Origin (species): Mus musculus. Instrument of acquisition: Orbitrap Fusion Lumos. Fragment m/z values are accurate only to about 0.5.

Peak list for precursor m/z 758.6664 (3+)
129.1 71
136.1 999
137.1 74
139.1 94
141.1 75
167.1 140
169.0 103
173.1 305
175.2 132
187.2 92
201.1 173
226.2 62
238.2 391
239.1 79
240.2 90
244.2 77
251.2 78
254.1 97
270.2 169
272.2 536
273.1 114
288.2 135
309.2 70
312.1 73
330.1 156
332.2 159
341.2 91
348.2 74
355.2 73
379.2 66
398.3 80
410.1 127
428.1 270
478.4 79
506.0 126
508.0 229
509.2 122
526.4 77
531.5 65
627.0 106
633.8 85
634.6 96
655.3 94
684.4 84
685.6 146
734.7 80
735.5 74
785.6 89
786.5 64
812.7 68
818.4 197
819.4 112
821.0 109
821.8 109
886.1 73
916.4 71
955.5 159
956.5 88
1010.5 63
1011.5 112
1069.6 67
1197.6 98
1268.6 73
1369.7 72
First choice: SLS[Phospho]PAATVTAELHYEQGS[Phospho]PR [90%]; SLSPAAT[Phospho]VTAELHYEQGS[Phospho]PR [5%]
Same sequence; the site is what is uncertain.
PTMs: phosphorylation on S3 and phosphorylation on S18; Chemical formula: C91H146N26O38P2; Calculated mass: 2272.9767 Da; Error: +0.3 ppm; Matched intensity: 50%; Measured neutral mass: 2272.977 Da; Residues whose order the peaks leave open: S1-L2, S3-V8, T9-H13, Y14-S18
Annotated peaks for the first candidate: immonium Y at 136.1, a2 at 173.1, y1 at 175.2, b2 at 201.1, y2-H2O at 254.1, b3-H3PO4 at 270.2, y2 at 272.2, y3-H3PO4 at 341.2, y4-H3PO4 at 398.3, b11-H3PO4++ at 506.0, y5-H3PO4 at 526.4, y6-H3PO4 at 655.3, y12-H3PO4++ at 685.6, y12++ at 734.7, y14-H3PO4++ at 785.6, y7-H3PO4 at 818.4, y7-H3PO4 iso1 at 819.4, y15-H3PO4++ at 821.0, y7 at 916.4, y8-H3PO4 at 955.5, y8-H3PO4 iso1 at 956.5, b11-H3PO4 at 1010.5, y10-H3PO4 at 1197.6, y11-H3PO4 at 1268.6, y12-H3PO4 at 1369.7